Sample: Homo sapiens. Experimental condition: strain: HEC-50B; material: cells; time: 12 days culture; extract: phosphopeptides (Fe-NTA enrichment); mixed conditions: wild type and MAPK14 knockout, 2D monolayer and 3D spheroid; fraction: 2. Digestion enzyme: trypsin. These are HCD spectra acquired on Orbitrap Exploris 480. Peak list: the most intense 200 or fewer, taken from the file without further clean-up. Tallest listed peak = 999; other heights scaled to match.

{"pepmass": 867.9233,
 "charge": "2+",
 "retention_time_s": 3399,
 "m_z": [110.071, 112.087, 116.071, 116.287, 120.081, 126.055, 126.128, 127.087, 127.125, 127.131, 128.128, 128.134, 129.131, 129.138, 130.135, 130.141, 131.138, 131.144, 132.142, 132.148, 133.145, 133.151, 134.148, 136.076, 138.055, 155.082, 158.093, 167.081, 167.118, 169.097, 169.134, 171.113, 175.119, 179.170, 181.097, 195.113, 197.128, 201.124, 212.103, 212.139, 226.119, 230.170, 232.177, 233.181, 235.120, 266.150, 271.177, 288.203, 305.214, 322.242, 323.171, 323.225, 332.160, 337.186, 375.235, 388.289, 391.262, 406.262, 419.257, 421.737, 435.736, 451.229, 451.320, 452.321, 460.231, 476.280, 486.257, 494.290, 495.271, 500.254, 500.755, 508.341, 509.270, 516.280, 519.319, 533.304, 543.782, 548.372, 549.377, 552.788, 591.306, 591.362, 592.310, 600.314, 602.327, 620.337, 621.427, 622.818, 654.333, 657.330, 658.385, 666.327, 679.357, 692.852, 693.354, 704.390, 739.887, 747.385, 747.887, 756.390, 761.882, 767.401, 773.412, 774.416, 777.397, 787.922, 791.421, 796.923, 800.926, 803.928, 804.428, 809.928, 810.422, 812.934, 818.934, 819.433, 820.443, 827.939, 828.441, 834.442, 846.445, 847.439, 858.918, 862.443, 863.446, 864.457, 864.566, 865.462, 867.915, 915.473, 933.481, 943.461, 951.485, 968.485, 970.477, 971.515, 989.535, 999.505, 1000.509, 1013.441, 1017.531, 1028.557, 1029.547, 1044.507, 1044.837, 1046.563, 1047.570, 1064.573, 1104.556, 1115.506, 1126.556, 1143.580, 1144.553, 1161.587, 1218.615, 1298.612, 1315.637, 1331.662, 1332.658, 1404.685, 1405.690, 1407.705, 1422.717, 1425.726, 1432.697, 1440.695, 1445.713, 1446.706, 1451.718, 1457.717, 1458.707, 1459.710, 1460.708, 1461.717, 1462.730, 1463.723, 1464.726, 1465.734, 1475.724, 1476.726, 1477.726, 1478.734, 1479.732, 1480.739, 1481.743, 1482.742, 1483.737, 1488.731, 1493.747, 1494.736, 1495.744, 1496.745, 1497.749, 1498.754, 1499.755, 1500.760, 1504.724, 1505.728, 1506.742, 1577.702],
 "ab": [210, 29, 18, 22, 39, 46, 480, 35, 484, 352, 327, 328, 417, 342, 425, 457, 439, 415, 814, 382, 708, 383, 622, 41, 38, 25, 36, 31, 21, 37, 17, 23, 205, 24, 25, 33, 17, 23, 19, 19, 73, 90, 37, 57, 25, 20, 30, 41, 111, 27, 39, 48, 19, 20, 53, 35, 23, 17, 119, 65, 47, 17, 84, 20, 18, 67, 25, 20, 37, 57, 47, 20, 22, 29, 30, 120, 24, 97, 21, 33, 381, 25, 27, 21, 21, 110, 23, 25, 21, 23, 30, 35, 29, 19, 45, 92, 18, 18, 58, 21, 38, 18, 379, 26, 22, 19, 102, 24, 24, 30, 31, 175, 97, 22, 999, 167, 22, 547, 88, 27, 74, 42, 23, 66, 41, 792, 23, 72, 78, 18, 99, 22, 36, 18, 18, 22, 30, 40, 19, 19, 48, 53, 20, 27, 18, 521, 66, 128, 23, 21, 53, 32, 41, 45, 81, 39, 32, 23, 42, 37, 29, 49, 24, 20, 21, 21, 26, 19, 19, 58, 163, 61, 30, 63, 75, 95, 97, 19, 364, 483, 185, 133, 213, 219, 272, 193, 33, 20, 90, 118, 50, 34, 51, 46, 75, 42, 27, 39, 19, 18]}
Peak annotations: 175.119 y(1) +R; 288.203 y(2) +L; 375.235 y(3) +S; 533.304 y(5) +GT; 620.337 y(6) +S; 767.401 y(7) +F; 864.457 y(8) +P; 419.257 b(1) +(tmtpro)-N; 476.280 b(2) +G; 591.306 b(3) +D; 704.390 b(4) +L; 1115.506 b(7) +S(ph)PF; 158.093 y(1)-NH3; 271.177 y(2)-NH3; 516.280 y(5)-NH3; 602.327 y(6)-H2O; 846.445 y(8)-H2O; 933.481 y(9)-H3PO4; 1013.441 y(9)-H2O; 1046.563 y(10)-H3PO4; 1218.615 y(12)-H3PO4; 773.412 b(5)-H3PO4; 1017.531 b(7)-H3PO4; 1104.556 b(8)-H3PO4; 1161.587 b(9)-H3PO4; 391.262 a(1); 818.934 precursor-H3PO4²⁺; 858.918 precursor-H2O²⁺; 201.124 internal SL; 332.160 internal PFS; 112.087 imm(R-NH3); 120.081 imm(F); 305.214 intact tag; 126.128 reporter ion; 127.125 reporter ion; 127.131 reporter ion; 128.128 reporter ion; 128.134 reporter ion; 129.131 reporter ion; 129.138 reporter ion; 130.135 reporter ion; 130.141 reporter ion; 131.138 reporter ion; 131.144 reporter ion; 132.142 reporter ion; 132.148 reporter ion; 133.145 reporter ion; 133.151 reporter ion; 134.148 reporter ion; 592.310 b(3) iso1; 774.416 b(5)-H3PO4 iso1; 819.433 precursor-H3PO4²⁺ iso1; 865.462 y(8) iso1; 1047.570 y(10)-H3PO4 iso1
Proposed peptide: (tmtpro)-NGDLS(ph)PFSGTSLR (secure, 99%)
Modified residues: a TMTpro tag on the N-terminus and phosphorylation on S5; Calculated monoisotopic mass: 1733.8310 Da; Cleavages seen: 11 of 12; Peptide ends: one end was not made by the enzyme; Residues whose order the peaks leave open: G9-T10